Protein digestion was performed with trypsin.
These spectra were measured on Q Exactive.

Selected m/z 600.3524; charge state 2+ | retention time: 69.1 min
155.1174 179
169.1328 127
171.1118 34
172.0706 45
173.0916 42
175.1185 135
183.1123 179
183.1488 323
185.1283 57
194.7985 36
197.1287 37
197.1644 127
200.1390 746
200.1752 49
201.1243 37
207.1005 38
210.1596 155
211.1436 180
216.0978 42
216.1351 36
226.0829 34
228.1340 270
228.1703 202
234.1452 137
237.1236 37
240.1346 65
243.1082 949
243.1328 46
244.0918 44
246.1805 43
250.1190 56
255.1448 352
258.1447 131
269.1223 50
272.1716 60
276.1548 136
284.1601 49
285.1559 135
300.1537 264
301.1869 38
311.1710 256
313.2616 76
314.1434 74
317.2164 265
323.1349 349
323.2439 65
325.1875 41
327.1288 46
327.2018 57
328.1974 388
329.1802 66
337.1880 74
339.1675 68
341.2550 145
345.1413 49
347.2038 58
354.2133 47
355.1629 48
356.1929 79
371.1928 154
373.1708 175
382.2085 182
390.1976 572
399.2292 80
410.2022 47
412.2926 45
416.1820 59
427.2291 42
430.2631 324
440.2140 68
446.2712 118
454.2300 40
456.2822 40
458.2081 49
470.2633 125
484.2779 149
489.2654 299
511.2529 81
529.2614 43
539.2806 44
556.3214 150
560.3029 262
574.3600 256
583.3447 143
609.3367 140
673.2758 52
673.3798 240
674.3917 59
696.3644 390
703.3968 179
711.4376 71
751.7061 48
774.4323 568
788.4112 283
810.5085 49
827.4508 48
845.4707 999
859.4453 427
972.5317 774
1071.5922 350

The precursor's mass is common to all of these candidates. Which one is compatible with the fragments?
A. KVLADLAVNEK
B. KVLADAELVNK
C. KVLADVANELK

Selected: A, KVLADLAVNEK. Per candidate, the matched b and y ions number 14 for A, 8 for B and 8 for C.

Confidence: 99%
Peak assignments: y_2 at 276.15 | y_3 at 390.20 | y_4 at 489.27 | y_5 at 560.30 | y_6 at 673.38 | y_7 at 788.41 | y_8 at 859.45 | y_9 at 972.53 | y_10 at 1071.59 | b_2 at 228.17 | b_3 at 341.26 | b_4 at 412.29 | b_7 at 711.44 | b_8 at 810.51 | y_2-H2O at 258.14 | y_3-NH3 at 373.17 | b_2-H2O at 210.16 | b_2-NH3 at 211.14 | b_3-H2O at 323.24 | a_2 at 200.18 | a_3 at 313.26 | internal AVN at 285.16 | internal LAD at 300.15 | internal ADLA at 371.19
Probable second peptide in the scan: AGNIAAEGSIAVK, charge 2, m/z 600.83; its peaks: b_3 at 243.11 | y_2 at 246.18 | y_3 at 317.22 | b_4 at 356.19 | b_5 at 427.23 | y_7 at 703.40 | y_8 at 774.43 | y_9 at 845.47